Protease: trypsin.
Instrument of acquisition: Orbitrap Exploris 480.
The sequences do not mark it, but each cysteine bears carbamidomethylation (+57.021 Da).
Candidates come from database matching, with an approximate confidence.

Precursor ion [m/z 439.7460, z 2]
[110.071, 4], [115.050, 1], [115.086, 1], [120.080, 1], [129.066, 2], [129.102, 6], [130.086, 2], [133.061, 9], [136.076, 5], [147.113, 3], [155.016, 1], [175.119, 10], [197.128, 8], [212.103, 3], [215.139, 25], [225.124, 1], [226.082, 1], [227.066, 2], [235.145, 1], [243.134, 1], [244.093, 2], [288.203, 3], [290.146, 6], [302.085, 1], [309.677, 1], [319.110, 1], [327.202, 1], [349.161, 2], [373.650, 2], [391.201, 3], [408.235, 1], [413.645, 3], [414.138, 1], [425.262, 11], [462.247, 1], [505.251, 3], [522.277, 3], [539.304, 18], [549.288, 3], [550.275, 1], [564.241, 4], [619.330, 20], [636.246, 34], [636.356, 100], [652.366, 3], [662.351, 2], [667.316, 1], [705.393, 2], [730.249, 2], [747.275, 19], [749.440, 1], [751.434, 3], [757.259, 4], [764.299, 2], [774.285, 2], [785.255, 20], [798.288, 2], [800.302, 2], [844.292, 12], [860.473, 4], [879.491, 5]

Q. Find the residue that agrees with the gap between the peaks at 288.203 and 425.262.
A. The gap amounts to 137.059; the matching residue is histidine (H) at residue mass 137.059.

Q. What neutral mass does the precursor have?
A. 877.477 Da, calculated as (m/z − 1.00728) × 2.

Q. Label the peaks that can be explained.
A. 110.071 (immonium H) | 175.119 (y1) | 212.103 (int PN) | 215.139 (a2) | 225.124 (b2-18) | 243.134 (b2) | 288.203 (y2) | 349.161 (int PNH) | 408.235 (y3-17) | 425.262 (y3) | 462.247 (int LPNH) | 522.277 (y4-17) | 539.304 (y4) | 619.330 (y5-17) | 636.356 (y5) | 749.440 (y6)

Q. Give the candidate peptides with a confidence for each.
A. ELPNHIR (confident)

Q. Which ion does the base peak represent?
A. The ion observed at m/z 636.356 is y5. It represents the last 5 residues (PNHIR), charge 1+.

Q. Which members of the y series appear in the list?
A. y1, y2, y3, y4, y5 and y6.

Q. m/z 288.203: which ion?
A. It is y2 at m/z 288.203: the last 2 residues (IR), charge 1+.